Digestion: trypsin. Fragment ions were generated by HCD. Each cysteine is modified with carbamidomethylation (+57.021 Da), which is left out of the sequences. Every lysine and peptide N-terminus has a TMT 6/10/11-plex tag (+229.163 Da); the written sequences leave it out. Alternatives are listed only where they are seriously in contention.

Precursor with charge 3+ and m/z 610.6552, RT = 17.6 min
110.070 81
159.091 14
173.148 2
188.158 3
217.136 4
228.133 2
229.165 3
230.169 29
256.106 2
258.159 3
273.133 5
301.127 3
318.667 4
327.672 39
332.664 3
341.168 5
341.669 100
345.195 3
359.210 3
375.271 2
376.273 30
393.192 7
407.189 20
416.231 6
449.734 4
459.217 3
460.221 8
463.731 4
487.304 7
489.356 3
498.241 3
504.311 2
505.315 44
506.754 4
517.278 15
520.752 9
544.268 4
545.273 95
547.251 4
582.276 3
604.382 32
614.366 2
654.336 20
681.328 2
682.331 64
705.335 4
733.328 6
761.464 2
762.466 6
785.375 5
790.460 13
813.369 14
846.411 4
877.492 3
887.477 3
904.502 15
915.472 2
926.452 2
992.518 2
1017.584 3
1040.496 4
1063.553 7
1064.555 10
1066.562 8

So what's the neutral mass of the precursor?
Multiplying (m/z − 1.00728) by 3 gives a neutral mass of 1828.944 Da.

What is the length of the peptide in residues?
A total of 11 residues.

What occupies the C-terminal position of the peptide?
Lysine [K].

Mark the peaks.
376.273,y(1)
505.315,y(2)
604.382,y(3)
790.460,y(4)
904.502,y(5)
1017.584,y(6)
359.210,b(1)
416.231,b(2)
545.273,b(3)
682.331,b(4)
341.669,b(4)^2
813.369,b(5)
407.189,b(5)^2
926.452,b(6)
463.731,b(6)^2
1040.496,b(7)
520.752,b(7)^2
487.304,y(2)-18
887.477,y(5)-17
332.664,b(4)-18^2
517.278,a(3)
654.336,a(4)
785.375,a(5)
915.472,parent^2
228.133,int. IN
273.133,int. NW-28
301.127,int. NW
110.070,immonium H
159.091,immonium W
230.169,cleaved tag

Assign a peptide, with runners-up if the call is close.
1. EGEHMINWVEK, very high, 99%

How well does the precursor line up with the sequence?
Using the theoretical m/z of 610.6589, one obtains an error of -6.0 ppm.